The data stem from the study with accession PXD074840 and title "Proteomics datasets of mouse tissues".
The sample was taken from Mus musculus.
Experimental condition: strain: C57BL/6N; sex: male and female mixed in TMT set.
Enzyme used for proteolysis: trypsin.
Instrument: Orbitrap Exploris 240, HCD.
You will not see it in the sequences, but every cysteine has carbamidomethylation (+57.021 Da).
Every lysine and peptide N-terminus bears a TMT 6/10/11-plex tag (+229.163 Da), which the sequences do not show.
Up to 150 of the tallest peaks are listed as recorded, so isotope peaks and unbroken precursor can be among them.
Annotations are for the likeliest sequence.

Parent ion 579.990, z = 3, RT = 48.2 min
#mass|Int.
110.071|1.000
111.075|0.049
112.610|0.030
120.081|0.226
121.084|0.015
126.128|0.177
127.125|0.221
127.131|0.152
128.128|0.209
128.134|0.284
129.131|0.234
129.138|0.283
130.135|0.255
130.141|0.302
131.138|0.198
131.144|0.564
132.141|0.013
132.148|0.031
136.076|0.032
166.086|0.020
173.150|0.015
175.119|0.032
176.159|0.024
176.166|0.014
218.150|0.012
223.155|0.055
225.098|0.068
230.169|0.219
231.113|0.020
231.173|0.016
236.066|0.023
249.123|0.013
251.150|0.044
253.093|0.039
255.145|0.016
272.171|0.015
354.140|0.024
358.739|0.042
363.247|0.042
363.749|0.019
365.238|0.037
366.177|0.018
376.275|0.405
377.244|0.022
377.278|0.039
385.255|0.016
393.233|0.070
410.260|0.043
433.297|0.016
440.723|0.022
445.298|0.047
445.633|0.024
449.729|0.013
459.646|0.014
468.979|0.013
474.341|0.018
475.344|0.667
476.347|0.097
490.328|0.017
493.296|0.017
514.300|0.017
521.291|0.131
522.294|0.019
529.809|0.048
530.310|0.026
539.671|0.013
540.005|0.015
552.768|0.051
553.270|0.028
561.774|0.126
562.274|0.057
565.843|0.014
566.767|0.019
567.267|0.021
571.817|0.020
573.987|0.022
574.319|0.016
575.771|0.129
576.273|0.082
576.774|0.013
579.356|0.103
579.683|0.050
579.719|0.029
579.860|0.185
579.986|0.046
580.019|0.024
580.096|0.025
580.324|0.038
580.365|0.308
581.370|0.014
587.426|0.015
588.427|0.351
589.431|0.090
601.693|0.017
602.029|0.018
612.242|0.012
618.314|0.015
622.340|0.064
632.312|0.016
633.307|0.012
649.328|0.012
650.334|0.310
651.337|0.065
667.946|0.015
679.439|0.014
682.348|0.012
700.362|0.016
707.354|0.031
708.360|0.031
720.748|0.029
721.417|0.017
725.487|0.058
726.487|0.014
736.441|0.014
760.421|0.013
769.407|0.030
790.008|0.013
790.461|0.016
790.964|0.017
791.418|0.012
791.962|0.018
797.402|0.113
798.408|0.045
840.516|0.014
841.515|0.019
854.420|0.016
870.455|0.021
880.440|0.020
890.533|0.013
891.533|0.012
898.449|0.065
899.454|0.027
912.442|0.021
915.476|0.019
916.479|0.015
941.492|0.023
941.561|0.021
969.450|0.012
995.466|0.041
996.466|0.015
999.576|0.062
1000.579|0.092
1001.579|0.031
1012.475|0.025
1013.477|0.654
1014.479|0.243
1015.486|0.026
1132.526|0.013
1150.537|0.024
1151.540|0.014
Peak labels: Imm-H 110.071 | Imm-H 13C 111.075 | Imm-F 120.081 | Imm-F 13C 121.084 | reporter 126.128 | reporter 127.125 | reporter 127.131 | reporter 128.128 | reporter 128.134 | reporter 129.131 | reporter 129.138 | reporter 130.135 | reporter 130.141 | reporter 131.138 | reporter 131.144 | reporter 13C 132.141 | reporter 13C 132.148 | Imm-Y 136.076 | HL-CO internal 223.155 | DH-CO internal 225.098 | intact tag 230.169 | FT-H2O internal 231.113 | intact tag 13C 231.173 | FT internal 249.123 | HL internal 251.150 | DH internal 253.093 | TDH internal 354.140 | y4 2+ 363.247 | y4 2+ 13C 363.749 | a1 365.238 | DHL internal 366.177 | y1 376.275 | y1 13C 377.278 | b1 393.233 | y2 475.344 | y2 13C 476.347 | a2 493.296 | b2 521.291 | b2 13C 522.294 | b7-H2O 2+ 566.767 | b7-H2O 2+ 13C 567.267 | prec-H2O 3+ 573.987 | prec-H2O 3+ 13C 574.319 | b7 2+ 575.771 | b7 2+ 13C 576.273 | b7 2+ 13C2 576.774 | prec 3+ 579.986 | prec 3+ 13C 580.324 | y3 588.427 | y3 13C 589.431 | a3 622.340 | b8 2+ 632.312 | b3 650.334 | b3 13C 651.337 | y4 725.487 | y4 13C 726.487 | a4 769.407 | b4 797.402 | b4 13C 798.408 | y5 840.516 | a5 870.455 | b5-H2O 880.440 | b5 898.449 | b5 13C 899.454 | y6 941.561 | b6-H2O 995.466 | b6-H2O 13C 996.466 | b6 1013.477 | b6 13C 1014.479 | b6 13C2 1015.486 | b7-H2O 1132.526 | b7 1150.537 | b7 13C 1151.540
Candidate peptides:
1. YQEFTDHLVK | near certain, 99%
PTMs: only the fixed ones; Elemental formula: C75[13C]8H126N16[15N]2O22; Calculated mass: 1736.9503 Da; Backbone bonds with an ion: 9 of 9; Precursor neutral mass: 1736.948 Da; Specificity: one end was not made by the enzyme; Residues the ladder does not order: none